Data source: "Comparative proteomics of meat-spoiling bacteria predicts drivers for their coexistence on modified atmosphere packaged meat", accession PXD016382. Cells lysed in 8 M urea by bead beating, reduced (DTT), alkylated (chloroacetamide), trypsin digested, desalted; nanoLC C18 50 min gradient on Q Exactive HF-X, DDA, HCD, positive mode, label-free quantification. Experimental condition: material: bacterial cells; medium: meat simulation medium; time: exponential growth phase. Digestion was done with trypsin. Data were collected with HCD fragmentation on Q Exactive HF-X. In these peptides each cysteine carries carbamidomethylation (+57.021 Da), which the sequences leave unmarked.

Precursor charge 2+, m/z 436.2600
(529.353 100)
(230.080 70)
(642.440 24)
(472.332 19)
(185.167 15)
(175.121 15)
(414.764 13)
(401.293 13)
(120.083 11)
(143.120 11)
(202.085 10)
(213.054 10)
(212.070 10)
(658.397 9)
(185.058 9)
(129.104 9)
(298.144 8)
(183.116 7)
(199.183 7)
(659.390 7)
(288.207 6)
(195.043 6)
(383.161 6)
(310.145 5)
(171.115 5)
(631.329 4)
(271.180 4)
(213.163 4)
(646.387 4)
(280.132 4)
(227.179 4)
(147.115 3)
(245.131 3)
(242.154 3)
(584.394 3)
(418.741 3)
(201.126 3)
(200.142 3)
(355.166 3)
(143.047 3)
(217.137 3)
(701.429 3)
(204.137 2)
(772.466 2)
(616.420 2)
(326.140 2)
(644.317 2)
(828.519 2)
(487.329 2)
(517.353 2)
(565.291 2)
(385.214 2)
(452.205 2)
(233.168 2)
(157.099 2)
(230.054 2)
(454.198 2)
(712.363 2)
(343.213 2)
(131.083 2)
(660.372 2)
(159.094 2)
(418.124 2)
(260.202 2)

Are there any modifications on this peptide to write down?
No modifications to list.

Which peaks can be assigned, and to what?
y_1 = 175.121, y_2 = 288.207, y_3 = 401.293, y_4 = 472.332, y_5 = 529.353, y_6 = 642.440, b_2 = 230.080, y_2-NH3 = 271.180, b_2-H2O = 212.070, b_2-NH3 = 213.054, b_3-NH3 = 326.140, b_4-NH3 = 383.161, b_5-NH3 = 454.198, a_2 = 202.085, int(IG-CO) = 143.120, int(IG) = 171.115, int(LL-CO) = 199.183, int(LL) = 227.179, int(IGA) = 242.154

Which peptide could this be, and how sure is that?
DNIGALLR
Certainty: 0.99